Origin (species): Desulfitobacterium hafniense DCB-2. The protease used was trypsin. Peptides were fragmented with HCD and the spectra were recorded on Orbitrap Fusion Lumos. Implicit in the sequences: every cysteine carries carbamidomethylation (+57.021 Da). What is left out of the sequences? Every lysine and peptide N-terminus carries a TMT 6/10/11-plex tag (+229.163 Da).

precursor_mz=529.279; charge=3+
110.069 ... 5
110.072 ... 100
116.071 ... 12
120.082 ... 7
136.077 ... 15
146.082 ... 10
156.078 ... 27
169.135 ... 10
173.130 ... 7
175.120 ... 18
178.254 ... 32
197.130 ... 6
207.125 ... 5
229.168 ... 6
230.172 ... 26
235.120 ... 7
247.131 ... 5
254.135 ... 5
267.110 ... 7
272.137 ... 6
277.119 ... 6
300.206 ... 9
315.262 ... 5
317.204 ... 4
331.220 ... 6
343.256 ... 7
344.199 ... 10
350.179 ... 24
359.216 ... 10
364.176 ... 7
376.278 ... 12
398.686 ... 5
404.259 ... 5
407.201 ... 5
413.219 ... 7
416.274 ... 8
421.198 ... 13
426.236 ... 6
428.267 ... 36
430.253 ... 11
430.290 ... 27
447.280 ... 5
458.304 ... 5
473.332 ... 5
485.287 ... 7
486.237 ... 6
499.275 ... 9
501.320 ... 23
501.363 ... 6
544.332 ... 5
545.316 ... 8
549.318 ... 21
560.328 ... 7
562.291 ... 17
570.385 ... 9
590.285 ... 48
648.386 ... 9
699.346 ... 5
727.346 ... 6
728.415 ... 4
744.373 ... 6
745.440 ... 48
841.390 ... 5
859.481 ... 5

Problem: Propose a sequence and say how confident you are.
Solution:
- EACHNPVFLNR (firm)

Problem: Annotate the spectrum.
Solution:
175.120: y1
549.318: y4
648.386: y5
745.440: y6
859.481: y7
359.216: b1
430.253: b2
590.285: b3
727.346: b4
364.176: b4 2+
841.390: b5
421.198: b5 2+
272.137: y2-NH3
728.415: y6-NH3
331.220: a1
562.291: a3
699.346: a4
169.135: internal-PV-CO
197.130: internal-PV
344.199: internal-PVF
110.072: immonium H
120.082: immonium F
230.172: intact tag

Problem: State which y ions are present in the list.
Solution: y1, y4, y5, y6 and y7.